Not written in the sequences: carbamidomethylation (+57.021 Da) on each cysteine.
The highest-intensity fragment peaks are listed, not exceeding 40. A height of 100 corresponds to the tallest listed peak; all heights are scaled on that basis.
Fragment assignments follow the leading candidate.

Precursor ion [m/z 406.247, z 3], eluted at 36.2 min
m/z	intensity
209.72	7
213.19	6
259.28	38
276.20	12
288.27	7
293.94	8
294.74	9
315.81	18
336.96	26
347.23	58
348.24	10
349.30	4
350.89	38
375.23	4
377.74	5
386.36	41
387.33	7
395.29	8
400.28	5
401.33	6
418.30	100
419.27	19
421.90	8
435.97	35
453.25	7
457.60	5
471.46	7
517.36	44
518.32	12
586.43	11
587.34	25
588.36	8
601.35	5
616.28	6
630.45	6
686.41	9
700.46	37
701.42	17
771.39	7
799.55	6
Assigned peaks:
276.20,y2
347.23,y3
418.30,y4
209.72,y4^2+
517.36,y5
259.28,y5^2+
630.45,y6
315.81,y6^2+
587.34,b5
700.46,b6
350.89,b6^2+
799.55,b7
435.97,b8^2+
401.33,y4-NH3
419.27,y4 13C
518.32,y5 13C
588.36,b5 13C
701.42,b6 13C
Match: MKEVVIVAATR (confidence 0.99)
PTMs: none
Chemical formula: C53H97N15O15S
Theoretical neutral mass: 1215.7009 Da
Measured neutral mass: 1215.719 Da

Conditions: The sample: organism: Azotobacter chroococcum; strain: NCIMB 8003; material: cells. Digestion protease: trypsin. Measured on Orbitrap Fusion (CID). Fragment masses are of low resolution, good to about 0.5 m/z.